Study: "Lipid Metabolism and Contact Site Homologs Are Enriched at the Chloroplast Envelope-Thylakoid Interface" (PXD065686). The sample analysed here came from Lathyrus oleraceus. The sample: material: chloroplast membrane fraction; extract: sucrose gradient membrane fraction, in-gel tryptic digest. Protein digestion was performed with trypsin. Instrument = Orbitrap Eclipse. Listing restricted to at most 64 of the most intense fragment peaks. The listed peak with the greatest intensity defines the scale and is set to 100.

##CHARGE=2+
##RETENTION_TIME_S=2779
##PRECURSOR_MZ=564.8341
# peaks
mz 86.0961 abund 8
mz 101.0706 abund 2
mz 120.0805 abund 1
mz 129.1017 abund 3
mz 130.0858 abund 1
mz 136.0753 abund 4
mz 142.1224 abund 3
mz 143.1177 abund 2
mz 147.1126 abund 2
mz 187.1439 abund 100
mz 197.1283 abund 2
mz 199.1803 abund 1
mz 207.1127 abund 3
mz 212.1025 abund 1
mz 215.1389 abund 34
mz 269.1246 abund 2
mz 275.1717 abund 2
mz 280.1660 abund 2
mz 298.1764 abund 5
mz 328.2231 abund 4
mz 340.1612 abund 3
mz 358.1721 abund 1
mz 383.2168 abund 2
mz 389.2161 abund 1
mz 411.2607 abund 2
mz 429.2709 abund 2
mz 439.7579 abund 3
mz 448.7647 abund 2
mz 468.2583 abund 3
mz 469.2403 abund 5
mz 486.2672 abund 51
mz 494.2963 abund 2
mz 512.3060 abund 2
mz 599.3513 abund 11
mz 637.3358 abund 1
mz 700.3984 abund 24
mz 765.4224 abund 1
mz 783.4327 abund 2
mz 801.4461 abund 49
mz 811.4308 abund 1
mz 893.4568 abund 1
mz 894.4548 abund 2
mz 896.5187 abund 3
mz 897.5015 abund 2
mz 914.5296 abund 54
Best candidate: TIITTLPNGAK - 0.99
Modifications: none
Formula: C50H89N13O16
Intensity explained: 90%
Bonds covered: 8 of 10
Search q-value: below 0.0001
Protein: Complex III subunit II (KIW84_070535, A0A9D4VI25)
Location: 79-89
Residues whose order the peaks leave open: T1-I2, G9-A10
Peak annotations: 86.0961 is imm L/I; 129.1017 is y1-H2O; 130.0858 is y1-NH3; 147.1126 is y1; 187.1439 is a2; 197.1283 is b2-H2O; 212.1025 is int PN; 215.1389 is b2; 269.1246 is int PNG; 275.1717 is y3; 328.2231 is b3; 340.1612 is int PNGA; 389.2161 is y4; 411.2607 is b4-H2O; 429.2709 is b4; 448.7647 is y9-H2O++; 469.2403 is y5-NH3; 486.2672 is y5; 512.3060 is b5-H2O; 599.3513 is y6; 700.3984 is y7; 783.4327 is y8-H2O; 801.4461 is y8; 896.5187 is y9-H2O; 897.5015 is y9-NH3; 914.5296 is y9